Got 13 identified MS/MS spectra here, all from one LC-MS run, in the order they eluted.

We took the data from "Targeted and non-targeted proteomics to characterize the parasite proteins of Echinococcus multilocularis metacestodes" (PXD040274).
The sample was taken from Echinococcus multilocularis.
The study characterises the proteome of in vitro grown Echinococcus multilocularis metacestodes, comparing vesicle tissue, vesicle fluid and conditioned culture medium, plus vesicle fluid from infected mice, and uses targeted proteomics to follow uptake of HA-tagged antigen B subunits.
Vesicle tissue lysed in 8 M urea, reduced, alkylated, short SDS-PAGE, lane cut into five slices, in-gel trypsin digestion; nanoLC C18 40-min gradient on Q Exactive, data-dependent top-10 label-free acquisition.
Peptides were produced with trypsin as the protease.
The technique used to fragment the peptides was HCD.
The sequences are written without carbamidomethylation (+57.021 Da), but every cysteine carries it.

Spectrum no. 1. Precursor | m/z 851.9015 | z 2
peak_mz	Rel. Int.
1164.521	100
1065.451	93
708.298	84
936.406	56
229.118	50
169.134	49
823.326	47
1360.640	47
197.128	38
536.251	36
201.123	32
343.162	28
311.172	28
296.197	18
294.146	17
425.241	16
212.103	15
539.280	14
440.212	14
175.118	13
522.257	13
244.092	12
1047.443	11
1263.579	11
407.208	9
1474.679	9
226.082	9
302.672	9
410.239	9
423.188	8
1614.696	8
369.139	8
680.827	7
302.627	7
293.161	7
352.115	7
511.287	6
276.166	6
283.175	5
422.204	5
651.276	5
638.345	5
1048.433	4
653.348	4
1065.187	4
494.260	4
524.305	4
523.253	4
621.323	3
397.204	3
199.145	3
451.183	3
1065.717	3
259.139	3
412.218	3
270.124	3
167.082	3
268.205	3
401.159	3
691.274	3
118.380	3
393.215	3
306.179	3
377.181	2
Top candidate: VENPVVELDGDEMTR (high, 99%)
Precursor mass error: +0.3 ppm; Share of listed intensity explained: 89%; Precursor neutral mass: 1701.788 Da
Ions assigned:
int PV-28	169.13
y1	175.12
int PV	197.13
int VV	199.15
a2	201.12
int NP	212.10
int EN-18	226.08
b2	229.12
int EN	244.09
y2-17	259.14
y2	276.17
int PVV	296.20
int NPV	311.17
b3	343.16
y3	407.21
int NPVV	410.24
a4	412.22
b4-18	422.20
b4-17	423.19
int PVVE	425.24
b4	440.21
a5	511.29
b5-17	522.26
y4	536.25
b5	539.28
b6-17	621.32
b6	638.35
y5	651.28
int PVVELD	653.35
y12^2	680.83
y6-17	691.27
y6	708.30
y7	823.33
y8	936.41
y9-18	1047.44
y9-17	1048.43
y9	1065.45
y10	1164.52
y11	1263.58
y12	1360.64
y13	1474.68

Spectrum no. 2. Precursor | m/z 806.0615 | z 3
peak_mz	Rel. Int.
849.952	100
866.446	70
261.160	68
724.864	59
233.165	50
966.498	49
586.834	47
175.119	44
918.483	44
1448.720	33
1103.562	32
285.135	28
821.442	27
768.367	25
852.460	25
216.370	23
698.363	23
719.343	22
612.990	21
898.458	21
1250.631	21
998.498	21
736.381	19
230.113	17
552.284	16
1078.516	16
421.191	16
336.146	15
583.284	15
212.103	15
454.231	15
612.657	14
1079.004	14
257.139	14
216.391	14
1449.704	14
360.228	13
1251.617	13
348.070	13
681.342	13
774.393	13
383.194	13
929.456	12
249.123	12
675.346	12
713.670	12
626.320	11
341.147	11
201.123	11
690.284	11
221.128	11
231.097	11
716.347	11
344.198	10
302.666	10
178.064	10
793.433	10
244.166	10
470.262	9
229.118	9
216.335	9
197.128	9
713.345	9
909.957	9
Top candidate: IFCCHGGLSPDLLNMEQIRR (fairly high, 90%)
Precursor mass error: +0.7 ppm; Share of listed intensity explained: 36%; Precursor neutral mass: 2415.163 Da
Ions assigned:
y1	175.12
a2	233.17
b2	261.16
b3	421.19
y9^2	586.83
y18^3	719.34
y19^3	768.37
y14^2	821.44
y15^2	849.95
y16^2	918.48
y7-17	929.46
y17^2	998.50
y18^2	1078.52
Probably mixed in: LFVFHNSTQLFTR/2 at m/z 805.43, with b3 360.23, y7 852.46, y8 966.50, y9 1103.56, y10 1250.63

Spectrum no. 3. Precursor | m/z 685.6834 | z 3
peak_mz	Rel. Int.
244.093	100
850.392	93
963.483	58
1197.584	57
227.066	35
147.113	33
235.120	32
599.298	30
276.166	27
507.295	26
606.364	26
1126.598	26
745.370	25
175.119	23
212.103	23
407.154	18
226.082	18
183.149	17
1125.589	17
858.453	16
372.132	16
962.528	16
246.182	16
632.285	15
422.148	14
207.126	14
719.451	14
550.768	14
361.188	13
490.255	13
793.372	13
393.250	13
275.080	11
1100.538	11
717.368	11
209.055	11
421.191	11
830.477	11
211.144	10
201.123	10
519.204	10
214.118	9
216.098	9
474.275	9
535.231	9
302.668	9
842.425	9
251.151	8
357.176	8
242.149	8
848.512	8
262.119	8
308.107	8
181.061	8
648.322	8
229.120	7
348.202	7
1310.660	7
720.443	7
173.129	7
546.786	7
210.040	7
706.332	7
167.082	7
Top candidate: LPNCFILPHIGSATEETR (high, 99%)
Precursor mass error: +1.4 ppm; Share of listed intensity explained: 44%; Precursor neutral mass: 2054.028 Da
Ions assigned:
y1	175.12
a2	183.15
b2	211.14
int GSA	216.10
y2	276.17
int LPH	348.20
int PNC	372.13
int CFI	421.19
int NCF	422.15
int PNCF	519.20
int NCFI	535.23
b9^2	546.79
y10^2	550.77
y11^2	599.30
b5	632.29
y6	706.33
b6	745.37
y7	793.37
y8	850.39
b7	858.45
y9	963.48
y10	1100.54
y11	1197.58
y12	1310.66

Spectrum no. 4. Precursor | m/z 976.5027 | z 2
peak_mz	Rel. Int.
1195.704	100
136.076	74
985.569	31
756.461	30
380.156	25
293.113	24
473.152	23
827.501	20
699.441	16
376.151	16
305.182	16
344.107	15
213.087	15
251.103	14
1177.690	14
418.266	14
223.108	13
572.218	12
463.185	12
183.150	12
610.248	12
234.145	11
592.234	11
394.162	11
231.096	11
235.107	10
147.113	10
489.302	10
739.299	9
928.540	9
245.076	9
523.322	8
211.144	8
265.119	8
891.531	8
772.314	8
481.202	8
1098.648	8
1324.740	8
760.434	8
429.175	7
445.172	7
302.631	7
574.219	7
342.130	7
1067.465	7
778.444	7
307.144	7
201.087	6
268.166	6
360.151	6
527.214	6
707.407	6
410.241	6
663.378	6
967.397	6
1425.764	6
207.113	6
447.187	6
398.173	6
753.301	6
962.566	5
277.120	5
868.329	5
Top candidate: FSYETEPLGTAGPLALASK (high, 99%)
Precursor mass error: -1.5 ppm; Share of listed intensity explained: 70%; Precursor neutral mass: 1950.991 Da
Ions assigned:
immonium Y	136.08
y1	147.11
int PL-28	183.15
a2	207.11
int PL	211.14
int ET-18	213.09
int SY-28	223.11
int ET	231.10
y2	234.15
b2	235.11
int SY	251.10
int YE-28	265.12
int PLG	268.17
int YE	293.11
y3	305.18
int YET-18	376.15
b3-18	380.16
int YET	394.16
b3	398.17
y4	418.27
y5	489.30
b4	527.21
b5-18	610.25
y7	699.44
b6-18	739.30
y8	756.46
y9	827.50
y10	928.54
y11	985.57
y12	1098.65
y13-18	1177.69
y13	1195.70
y14	1324.74

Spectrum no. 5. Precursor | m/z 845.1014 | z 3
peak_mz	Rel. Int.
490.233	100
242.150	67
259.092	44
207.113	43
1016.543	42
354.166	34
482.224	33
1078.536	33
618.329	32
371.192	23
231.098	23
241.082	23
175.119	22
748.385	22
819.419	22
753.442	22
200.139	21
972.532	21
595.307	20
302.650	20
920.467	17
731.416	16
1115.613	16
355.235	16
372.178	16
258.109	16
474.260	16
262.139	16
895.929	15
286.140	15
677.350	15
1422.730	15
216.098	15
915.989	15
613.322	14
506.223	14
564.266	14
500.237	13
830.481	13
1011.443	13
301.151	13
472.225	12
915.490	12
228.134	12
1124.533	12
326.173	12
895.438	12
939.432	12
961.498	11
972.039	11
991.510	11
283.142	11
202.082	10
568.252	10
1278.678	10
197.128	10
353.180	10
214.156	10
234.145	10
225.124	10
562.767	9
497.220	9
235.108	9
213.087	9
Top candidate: EELQLLQEQGSYVGEVIKPMDK (high, 99%)
Precursor mass error: +1.7 ppm; Share of listed intensity explained: 56%; Precursor neutral mass: 2532.282 Da
Ions assigned:
int LQ-28	214.16
a2	231.10
b2-18	241.08
int LQ	242.15
int QE	258.11
b2	259.09
y2	262.14
int VGE	286.14
y5-17^2	301.15
int ELQ-18	353.18
b3-18	354.17
int LQL	355.24
int ELQ	371.19
b3	372.18
y4-18	472.23
b4-18	482.22
y4	490.23
b4	500.24
b5-18	595.31
b5	613.32
y5	618.33
y6	731.42
y7	830.48
y16-18^2	895.44
y16-17^2	895.93
y9	1016.54
y10	1115.61
y11	1278.68
y13	1422.73

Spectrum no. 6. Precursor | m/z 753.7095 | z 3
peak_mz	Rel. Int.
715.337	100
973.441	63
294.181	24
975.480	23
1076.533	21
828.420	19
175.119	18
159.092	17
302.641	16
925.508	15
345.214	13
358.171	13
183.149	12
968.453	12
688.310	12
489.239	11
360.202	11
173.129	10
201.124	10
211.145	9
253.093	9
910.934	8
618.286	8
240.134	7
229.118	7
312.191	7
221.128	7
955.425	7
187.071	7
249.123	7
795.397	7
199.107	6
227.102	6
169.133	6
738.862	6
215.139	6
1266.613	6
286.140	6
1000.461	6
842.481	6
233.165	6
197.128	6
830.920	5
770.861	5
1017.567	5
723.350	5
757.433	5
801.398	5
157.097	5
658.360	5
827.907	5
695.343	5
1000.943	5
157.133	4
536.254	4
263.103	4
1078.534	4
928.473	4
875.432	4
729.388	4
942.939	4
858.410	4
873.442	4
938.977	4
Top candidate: CRELEIGDPLTFLPEEGAGR (high, 99%)
Precursor mass error: +2.9 ppm; Share of listed intensity explained: 63%; Precursor neutral mass: 2258.107 Da
Ions assigned:
y1	175.12
int PL-28	183.15
int EG	187.07
int LT-18	197.13
int PE-28	199.11
int PL	211.15
int LT	215.14
int TF-28	221.13
int PE	227.10
int TF	249.12
int IGD	286.14
int PLT-18	294.18
int PLT	312.19
y7^2	358.17
y4	360.20
y5	489.24
y6	618.29
b5	688.31
y7	715.34
b6	801.40
y8	828.42
b7	858.41
b8-18	955.43
b8	973.44
y9	975.48
y10	1076.53
b11-18	1266.61

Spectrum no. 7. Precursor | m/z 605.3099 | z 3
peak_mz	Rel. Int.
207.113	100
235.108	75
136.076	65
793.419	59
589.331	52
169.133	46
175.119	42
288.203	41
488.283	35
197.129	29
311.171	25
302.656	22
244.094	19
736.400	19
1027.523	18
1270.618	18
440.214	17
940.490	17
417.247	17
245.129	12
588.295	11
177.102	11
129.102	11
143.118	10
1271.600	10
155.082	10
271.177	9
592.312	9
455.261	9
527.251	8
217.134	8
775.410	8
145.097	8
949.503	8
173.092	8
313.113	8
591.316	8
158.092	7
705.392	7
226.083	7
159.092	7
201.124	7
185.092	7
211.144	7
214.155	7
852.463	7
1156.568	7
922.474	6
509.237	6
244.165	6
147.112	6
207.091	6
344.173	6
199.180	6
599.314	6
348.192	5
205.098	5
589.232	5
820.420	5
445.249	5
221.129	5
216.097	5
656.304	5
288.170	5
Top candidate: AYLPVNESFGFTAELR (high, 99%)
Precursor mass error: +1.8 ppm; Share of listed intensity explained: 77%; Precursor neutral mass: 1812.908 Da
Ions assigned:
immonium Y	136.08
int TA-28	145.10
int TA-18	155.08
y1-17	158.09
int PV-28	169.13
int TA	173.09
y1	175.12
int FG-28	177.10
int PV	197.13
int FG	205.10
a2	207.11
int LP	211.14
int NE-28	216.10
int NE-18	226.08
b2	235.11
int NE	244.09
y2-17	271.18
y2	288.20
int PVN	311.17
b3	348.19
y3	417.25
int PVNE	440.21
b4	445.25
y4	488.28
y5	589.33
y6	736.40
y7-18	775.41
y7	793.42
y8-18	922.47
y8	940.49
y9	1027.52
y10	1156.57
y11	1270.62

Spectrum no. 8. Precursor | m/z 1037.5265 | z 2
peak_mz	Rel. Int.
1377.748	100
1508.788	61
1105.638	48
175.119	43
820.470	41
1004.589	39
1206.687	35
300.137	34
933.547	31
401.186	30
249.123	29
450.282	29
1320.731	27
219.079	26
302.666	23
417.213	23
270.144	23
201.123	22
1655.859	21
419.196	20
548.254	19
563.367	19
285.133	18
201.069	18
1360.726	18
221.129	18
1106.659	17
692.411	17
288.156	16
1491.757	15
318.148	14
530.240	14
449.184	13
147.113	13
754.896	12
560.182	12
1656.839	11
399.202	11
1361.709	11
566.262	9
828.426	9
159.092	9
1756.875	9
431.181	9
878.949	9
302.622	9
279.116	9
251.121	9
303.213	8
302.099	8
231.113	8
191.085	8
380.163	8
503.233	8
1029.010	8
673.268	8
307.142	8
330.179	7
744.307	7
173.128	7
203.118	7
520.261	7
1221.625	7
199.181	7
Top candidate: MSVTFMGNTTAIQEIFKR (high, 99%)
Precursor mass error: -0.1 ppm; Share of listed intensity explained: 77%; Precursor neutral mass: 2073.038 Da
Ions assigned:
int VT-28	173.13
y1	175.12
a2	191.09
b2-18	201.07
int VT	201.12
b2	219.08
int TF-28	221.13
int TF-18	231.11
int TF	249.12
int FM-28	251.12
int SVT-18	270.14
int FM	279.12
int SVT	288.16
b3-18	300.14
y2	303.21
b3	318.15
int TFM	380.16
b4-18	401.19
b4	419.20
y3	450.28
b5-18	548.25
y4	563.37
b5	566.26
y5	692.41
y13^2	754.90
y6	820.47
y14^2	828.43
y15^2	878.95
y7	933.55
y8	1004.59
parent-17^2	1029.01
y9	1105.64
y10	1206.69
y11	1320.73
y12-17	1360.73
y12	1377.75
y13-17	1491.76
y13	1508.79
y14	1655.86

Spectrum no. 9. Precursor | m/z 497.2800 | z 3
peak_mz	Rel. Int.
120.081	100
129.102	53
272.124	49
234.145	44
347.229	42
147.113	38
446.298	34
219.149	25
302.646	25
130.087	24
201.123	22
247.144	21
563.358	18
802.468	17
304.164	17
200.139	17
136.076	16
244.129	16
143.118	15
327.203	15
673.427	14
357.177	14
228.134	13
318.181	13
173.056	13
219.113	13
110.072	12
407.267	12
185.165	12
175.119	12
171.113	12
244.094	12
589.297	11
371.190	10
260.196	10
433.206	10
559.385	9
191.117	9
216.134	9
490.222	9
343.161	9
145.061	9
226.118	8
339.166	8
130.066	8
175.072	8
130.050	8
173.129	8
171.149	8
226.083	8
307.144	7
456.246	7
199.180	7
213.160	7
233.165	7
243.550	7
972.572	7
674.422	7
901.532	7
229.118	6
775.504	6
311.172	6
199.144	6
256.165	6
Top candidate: DGVVFAVENIVLSK (high, 99%)
Precursor mass error: -0.4 ppm; Share of listed intensity explained: 78%; Precursor neutral mass: 1488.818 Da
Ions assigned:
immonium F	120.08
y1-18	129.10
y1-17	130.09
int AV-28	143.12
a2	145.06
y1	147.11
int AV	171.11
int VV-28	171.15
b2	173.06
int LS-28	173.13
int IV-28	185.17
int FA-28	191.12
int VV	199.14
int NI-28	200.14
int LS	201.12
int IV	213.16
y2-18	216.13
int FA	219.11
int VF-28	219.15
int EN-18	226.08
int NI	228.13
int VE	229.12
y2	234.15
int EN	244.09
a3	244.13
int VF	247.14
int GVV	256.17
b3	272.12
int VFA	318.18
int NIV	327.20
int ENI-18	339.17
int VEN	343.16
y3	347.23
int ENI	357.18
b4	371.19
y4	446.30
int VENI	456.25
y5	559.39
b6	589.30
y6	673.43
y7	802.47
y8	901.53
y9	972.57

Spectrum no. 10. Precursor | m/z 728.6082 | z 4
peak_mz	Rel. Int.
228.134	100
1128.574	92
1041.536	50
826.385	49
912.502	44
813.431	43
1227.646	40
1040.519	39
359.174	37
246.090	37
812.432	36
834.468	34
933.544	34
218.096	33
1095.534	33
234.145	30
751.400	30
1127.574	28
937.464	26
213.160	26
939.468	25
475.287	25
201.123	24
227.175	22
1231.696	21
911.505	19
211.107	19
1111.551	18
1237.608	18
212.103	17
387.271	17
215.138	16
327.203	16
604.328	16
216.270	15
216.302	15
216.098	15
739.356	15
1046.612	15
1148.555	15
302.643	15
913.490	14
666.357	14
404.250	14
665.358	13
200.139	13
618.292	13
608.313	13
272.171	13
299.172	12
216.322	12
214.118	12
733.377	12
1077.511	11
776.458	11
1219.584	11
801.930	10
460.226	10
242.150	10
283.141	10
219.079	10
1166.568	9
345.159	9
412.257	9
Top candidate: NMITGTSQADCAILVVAAGTGEFEAGISK (fairly high, 90%)
Precursor mass error: -2.3 ppm; Share of listed intensity explained: 28%; Precursor neutral mass: 2910.404 Da
Ions assigned:
int GTG	216.10
a2	218.10
y2	234.15
int VAA	242.15
b2	246.09
int VAAG	299.17
int CAI	345.16
b3	359.17
y4	404.25
b4	460.23
y5	475.29
y6	604.33
b6	618.29
y7	751.40
y9	937.46
y11-18	1077.51
y11	1095.53
y12-18	1148.56
y12	1166.57
y13-18	1219.58
y13	1237.61

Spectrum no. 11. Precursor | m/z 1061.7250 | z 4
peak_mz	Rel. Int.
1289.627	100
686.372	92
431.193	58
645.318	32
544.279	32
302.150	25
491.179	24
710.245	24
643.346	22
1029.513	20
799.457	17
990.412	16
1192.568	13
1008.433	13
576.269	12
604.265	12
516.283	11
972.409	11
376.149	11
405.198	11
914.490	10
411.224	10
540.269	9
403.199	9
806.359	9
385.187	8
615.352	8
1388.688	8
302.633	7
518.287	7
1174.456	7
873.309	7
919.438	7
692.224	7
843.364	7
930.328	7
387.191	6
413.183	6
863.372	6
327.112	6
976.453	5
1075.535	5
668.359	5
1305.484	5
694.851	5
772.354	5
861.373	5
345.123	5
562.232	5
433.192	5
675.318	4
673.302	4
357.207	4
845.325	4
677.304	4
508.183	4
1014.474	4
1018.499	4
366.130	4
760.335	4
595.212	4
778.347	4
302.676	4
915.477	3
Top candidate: TLAACSSSTEPSCYSDYGPFMPGFEIVPYDDIPALEEK (fairly high, 90%)
Precursor mass error: +1.7 ppm; Share of listed intensity explained: 76%; Precursor neutral mass: 4242.871 Da
Ions assigned:
int GPF	302.15
int PSC-18	327.11
int PSC	345.12
int YSD	366.13
int PYD	376.15
y3-18	387.19
y3	405.20
int PALE	411.22
int PGFE	431.19
int GPFM	433.19
int PYDD	491.18
y4	518.29
int PALEE	540.27
int PGFEI	544.28
int PYDDI	604.27
int PGFEIV	643.35
y11^2	645.32
y6-18	668.36
b7-18	673.30
y6	686.37
y12^2	694.85
int PSCYSD	710.25
b8-18	760.34
b8	778.35
y7	799.46
b9-18	861.37
y8	914.49
b10-18	990.41
b10	1008.43
y9	1029.51
y10	1192.57
y11	1289.63
y12	1388.69

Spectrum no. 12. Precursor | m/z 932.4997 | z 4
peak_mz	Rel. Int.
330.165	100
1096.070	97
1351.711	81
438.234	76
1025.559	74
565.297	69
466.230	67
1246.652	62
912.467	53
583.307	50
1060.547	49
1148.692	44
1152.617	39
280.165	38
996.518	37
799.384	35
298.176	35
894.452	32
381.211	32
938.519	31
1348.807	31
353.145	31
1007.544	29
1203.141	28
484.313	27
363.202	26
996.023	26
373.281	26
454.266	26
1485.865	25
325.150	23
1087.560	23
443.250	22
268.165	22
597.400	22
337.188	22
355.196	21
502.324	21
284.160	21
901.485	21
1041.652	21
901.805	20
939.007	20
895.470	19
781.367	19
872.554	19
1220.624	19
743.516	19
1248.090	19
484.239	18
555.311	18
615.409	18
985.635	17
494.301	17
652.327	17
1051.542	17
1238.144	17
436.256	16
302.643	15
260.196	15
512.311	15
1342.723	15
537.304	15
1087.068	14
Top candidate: ESGPLVSELLPLSTLAEDFNEHTVYLEKLELLK (high, 99%)
Precursor mass error: +1.1 ppm; Share of listed intensity explained: 80%; Precursor neutral mass: 3725.970 Da
Ions assigned:
y2	260.20
int GPL	268.17
int PLS-18	280.17
int PLS	298.18
int SEL	330.17
b4-18	353.15
int SGPL	355.20
y3	373.28
int SELL	443.25
b5-18	466.23
b5	484.24
y4-18	484.31
y4	502.32
int PLSTL	512.31
a6	555.31
b6-18	565.30
b6	583.31
y5-18	597.40
y5	615.41
b7-18	652.33
y6	743.52
b8-18	781.37
b8	799.38
y7	872.55
b9-18	894.45
y23^3	901.49
b9	912.47
y15^2	938.52
y8	985.64
y16^2	996.02
y16^2 M+1	996.52
b10-18	1007.54
b10	1025.56
y17-18^2	1051.54
y17^2	1060.55
y18-18^2	1087.07
y18-17^2	1087.56
y18^2	1096.07
y9	1148.69
y19^2	1152.62
y20^2	1203.14
y21-17^2	1238.14
y21^2	1246.65
y23-18^2	1342.72
y11	1348.81
y23^2	1351.71
y12	1485.87

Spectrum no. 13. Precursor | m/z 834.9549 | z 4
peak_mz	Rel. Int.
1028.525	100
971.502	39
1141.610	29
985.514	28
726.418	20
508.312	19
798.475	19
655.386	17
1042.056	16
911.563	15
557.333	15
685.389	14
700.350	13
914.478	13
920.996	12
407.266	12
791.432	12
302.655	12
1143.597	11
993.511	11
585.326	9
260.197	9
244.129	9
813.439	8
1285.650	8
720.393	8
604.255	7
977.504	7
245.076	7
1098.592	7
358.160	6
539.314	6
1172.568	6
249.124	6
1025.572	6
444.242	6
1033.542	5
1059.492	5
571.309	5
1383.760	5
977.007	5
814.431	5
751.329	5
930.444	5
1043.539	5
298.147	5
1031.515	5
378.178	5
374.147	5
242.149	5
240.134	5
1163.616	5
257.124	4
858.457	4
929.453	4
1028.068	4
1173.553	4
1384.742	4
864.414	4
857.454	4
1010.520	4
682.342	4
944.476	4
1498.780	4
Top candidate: VTDKIQLINNMLDKVDELIIGGGMAFTFLK (high, 99%)
Precursor mass error: +1.0 ppm; Share of listed intensity explained: 71%; Precursor neutral mass: 3335.790 Da
Ions assigned:
int IQ	242.15
int DK	244.13
int DE	245.08
int FT	249.12
y2	260.20
int DEL	358.16
y3	407.27
b4	444.24
y4	508.31
b5-18	539.31
b5	557.33
y11^2	571.31
y5	655.39
b6	685.39
y6	726.42
b7	798.48
y7	857.45
y7 M+1	858.46
b8	911.56
y8	914.48
b16^2	921.00
y9	971.50
b17-17^2	977.01
b17-17^2 M+1	977.50
b17^2	985.51
y10-18	1010.52
y10	1028.53
b18-17^2	1033.54
b18^2	1042.06
b19^2	1098.59
y11	1141.61
b12	1383.76
b13	1498.78